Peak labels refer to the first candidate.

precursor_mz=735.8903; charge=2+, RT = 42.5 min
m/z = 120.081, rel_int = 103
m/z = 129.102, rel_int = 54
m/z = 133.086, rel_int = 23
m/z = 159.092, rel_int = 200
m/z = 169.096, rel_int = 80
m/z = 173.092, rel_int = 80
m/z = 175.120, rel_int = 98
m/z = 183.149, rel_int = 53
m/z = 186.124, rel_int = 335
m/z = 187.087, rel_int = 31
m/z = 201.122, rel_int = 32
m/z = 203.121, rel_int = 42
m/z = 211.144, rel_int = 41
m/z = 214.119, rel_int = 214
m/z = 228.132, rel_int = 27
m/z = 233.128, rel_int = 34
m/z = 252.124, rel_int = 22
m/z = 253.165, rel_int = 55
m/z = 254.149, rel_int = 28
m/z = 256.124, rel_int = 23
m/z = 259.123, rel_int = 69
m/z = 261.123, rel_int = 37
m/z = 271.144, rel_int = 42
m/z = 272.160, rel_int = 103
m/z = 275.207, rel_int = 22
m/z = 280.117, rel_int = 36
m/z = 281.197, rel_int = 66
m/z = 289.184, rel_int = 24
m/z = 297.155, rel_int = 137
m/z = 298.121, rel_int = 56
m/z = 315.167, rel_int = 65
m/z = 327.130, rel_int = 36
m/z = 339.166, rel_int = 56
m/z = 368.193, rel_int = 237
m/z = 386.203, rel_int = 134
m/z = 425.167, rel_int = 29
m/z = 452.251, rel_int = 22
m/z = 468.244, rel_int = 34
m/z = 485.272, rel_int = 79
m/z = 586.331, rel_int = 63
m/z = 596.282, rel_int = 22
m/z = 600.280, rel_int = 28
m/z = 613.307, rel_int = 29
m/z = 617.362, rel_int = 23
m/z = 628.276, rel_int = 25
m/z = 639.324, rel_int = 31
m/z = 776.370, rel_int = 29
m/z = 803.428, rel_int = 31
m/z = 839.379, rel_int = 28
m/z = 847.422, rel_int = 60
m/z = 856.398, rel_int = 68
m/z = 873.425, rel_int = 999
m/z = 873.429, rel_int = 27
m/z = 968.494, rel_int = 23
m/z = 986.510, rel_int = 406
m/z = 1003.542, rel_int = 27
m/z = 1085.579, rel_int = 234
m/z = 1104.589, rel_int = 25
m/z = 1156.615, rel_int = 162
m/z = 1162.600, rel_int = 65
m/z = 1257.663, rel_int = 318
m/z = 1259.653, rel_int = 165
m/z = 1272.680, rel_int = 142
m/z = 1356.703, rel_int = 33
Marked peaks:
175.120 y1 +R
613.307 y5
776.370 y6 +Y
873.425 y7 +P
986.510 y8 +I
1085.579 y9 +V
1156.615 y10 +A
1257.663 y11 +T
214.119 b2 +NV
315.167 b3 +T
386.203 b4 +A
485.272 b5 +V
596.282 y5-NH3
856.398 y7-NH3
297.155 b3-H2O
368.193 b4-H2O
468.244 b5-NH3
186.124 a2
173.092 int TA
183.149 int IP-CO
201.122 int VT
211.144 int IP
233.128 int PY-CO
254.149 int VTA-H2O
261.123 int PY
272.160 int VTA
628.276 int PYFGY
120.081 immonium F
Assignment: NVTAVIPYFGYAR
Estimated confidence: 99%
Modified residues: none; Formula: C70H103N17O18; Mass error: -0.4 ppm; Backbone bonds with an ion: 8 of 12; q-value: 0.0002; Protein: ribose-phosphate diphosphokinase (LOC112288982, A0A2K1JVC3); Protein positions: 182-194

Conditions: The sample: organism: Physcomitrella patens. Protein digestion was performed with trypsin. Instrument for these spectra: Q Exactive.